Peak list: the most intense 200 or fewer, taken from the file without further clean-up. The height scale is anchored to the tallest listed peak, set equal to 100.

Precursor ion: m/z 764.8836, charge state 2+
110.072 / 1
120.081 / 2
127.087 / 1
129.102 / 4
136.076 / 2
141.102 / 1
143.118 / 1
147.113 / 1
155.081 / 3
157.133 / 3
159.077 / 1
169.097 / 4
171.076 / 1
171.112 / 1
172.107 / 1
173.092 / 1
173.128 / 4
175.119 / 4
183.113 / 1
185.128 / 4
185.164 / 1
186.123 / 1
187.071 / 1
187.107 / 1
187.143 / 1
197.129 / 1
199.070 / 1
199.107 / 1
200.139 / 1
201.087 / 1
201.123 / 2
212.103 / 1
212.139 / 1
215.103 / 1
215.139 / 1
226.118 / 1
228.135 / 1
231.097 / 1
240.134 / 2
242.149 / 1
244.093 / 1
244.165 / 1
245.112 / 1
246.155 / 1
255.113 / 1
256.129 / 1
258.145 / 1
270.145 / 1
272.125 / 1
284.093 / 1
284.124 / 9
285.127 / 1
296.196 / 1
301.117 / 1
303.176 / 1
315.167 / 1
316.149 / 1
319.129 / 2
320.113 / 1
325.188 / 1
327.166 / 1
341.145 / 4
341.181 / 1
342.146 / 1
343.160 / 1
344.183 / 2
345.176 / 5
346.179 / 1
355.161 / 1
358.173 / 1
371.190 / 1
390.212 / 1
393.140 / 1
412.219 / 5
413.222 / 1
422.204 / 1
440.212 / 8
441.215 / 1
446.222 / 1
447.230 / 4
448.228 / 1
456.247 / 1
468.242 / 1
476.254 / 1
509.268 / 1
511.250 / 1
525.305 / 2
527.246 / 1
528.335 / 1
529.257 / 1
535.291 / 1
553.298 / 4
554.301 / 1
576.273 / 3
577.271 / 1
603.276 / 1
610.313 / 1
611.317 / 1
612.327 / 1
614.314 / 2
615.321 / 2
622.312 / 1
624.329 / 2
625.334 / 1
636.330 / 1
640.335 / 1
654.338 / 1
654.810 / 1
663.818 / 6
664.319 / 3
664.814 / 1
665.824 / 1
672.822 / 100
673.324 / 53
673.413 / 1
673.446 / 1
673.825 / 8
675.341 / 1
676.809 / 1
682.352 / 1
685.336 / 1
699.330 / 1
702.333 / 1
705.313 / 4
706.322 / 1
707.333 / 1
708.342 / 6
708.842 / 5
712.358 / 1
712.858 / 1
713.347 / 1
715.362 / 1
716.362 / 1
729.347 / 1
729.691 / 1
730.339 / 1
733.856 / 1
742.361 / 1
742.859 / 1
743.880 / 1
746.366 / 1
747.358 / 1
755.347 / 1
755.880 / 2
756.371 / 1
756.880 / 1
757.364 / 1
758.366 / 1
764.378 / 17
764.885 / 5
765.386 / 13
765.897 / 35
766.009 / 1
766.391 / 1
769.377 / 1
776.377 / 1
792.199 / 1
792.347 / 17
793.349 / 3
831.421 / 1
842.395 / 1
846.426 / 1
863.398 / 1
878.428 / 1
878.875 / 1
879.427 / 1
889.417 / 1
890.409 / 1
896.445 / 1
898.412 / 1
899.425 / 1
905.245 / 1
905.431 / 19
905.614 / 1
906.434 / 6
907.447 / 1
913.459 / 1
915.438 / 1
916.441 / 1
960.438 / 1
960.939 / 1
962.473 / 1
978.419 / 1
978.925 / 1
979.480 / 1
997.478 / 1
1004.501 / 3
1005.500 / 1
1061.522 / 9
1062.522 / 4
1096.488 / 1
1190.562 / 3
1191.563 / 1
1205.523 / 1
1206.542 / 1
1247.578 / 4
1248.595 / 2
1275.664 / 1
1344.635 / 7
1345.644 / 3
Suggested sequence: IAPGEGVLSEEGSQR, probability 0.99
Monoisotopic mass: 1527.7529 Da | Matched intensity: 66% | Bond coverage: 14 of 14 | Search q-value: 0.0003 | Precursor neutral mass: 1527.753 Da | Order taken from the database: none
Ion assignments: 175.119 y1, 303.176 y2, 390.212 y3, 447.230 y4, 576.273 y5, 705.313 y6, 792.347 y7, 905.431 y8, 1004.501 y9, 1061.522 y10, 1190.562 y11, 1247.578 y12, 1344.635 y13, 672.822 y13^2, 708.342 y14^2, 185.128 b2, 468.242 b5, 624.329 b7, 663.818 y13-H2O^2, 699.330 y14-H2O^2, 157.133 a2, 755.880 parent-H2O^2, 756.371 parent-NH3^2, 764.885 parent^2, 127.087 internal-PG-CO, 141.102 internal-AP-CO, 155.081 internal-PG, 159.077 internal-GE-CO, 169.097 internal-AP, 173.128 internal-LS-CO, 183.113 internal-LS-H2O, 187.071 internal-GE, 201.123 internal-LS, 226.118 internal-APG, 244.093 internal-GEG, 284.124 internal-PGE, 341.145 internal-PGEG, 343.160 internal-GEGV, 355.161 internal-APGE, 440.212 internal-PGEGV, 553.298 internal-PGEGVL, 285.127 internal-PGE+i, 342.146 internal-PGEG+i, 441.215 internal-PGEGV+i, 554.301 internal-PGEGVL+i, 625.334 b7+i, 664.319 y13-H2O^2+i, 673.324 y13^2+i, 673.825 y13^2+2i, 706.322 y6+i, 708.842 y14^2+i, 793.349 y7+i, 906.434 y8+i, 1005.500 y9+i, 1062.522 y10+i, 1191.563 y11+i, 1345.644 y13+i

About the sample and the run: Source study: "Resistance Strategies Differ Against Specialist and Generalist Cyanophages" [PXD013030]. Sample conditions: organism: Synechococcus; treatment: cyanophage infection. Protease for the digest: trypsin. Fragmentation: HCD; instrument: Q Exactive.